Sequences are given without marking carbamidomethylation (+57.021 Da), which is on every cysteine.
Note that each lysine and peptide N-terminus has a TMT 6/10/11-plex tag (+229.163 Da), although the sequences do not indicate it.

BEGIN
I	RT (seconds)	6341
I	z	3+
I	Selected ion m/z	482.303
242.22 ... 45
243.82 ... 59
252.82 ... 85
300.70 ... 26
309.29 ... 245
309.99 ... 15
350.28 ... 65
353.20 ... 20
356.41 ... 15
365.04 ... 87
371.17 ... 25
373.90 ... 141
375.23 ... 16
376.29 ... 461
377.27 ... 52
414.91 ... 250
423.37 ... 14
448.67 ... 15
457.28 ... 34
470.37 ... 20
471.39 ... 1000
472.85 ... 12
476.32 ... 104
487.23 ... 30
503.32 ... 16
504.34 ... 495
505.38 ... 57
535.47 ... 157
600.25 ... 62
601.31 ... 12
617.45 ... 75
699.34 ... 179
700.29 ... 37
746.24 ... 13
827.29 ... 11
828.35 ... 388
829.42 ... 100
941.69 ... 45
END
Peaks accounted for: 376.29 (y1 +K); 504.34 (y2 +Q); 252.82 (y2++); 617.45 (y3 +L); 309.29 (y3++); 373.90 (y4++ +E); 699.34 (b4); 350.28 (b4++); 828.35 (b5 +E); 414.91 (b5++); 941.69 (b6 +L); 471.39 (b6++); 535.47 (b7++ +Q); 487.23 (y2-NH3); 365.04 (y4-H2O++ or y4-NH3++); 476.32 (parent-H2O+++); 377.27 (y1 M+1); 505.38 (y2 M+1); 700.29 (b4 M+1); 829.42 (b5 M+1)
Call: LWAVELQK [confident]
Formula: C63[13C]8H115N13[15N]2O16 | Cleavages seen: 4 of 7 | Protein: Synaptojanin-1 (Synj1, Q8CHC4) | Protein positions: 610-617 | Neutral mass: 1443.887 Da

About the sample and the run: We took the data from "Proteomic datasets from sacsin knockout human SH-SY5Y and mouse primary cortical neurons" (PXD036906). Organism of origin: Mus musculus. Cleaved with trypsin. The method of fragmentation was CID. Fragment tolerance: 0.5 m/z.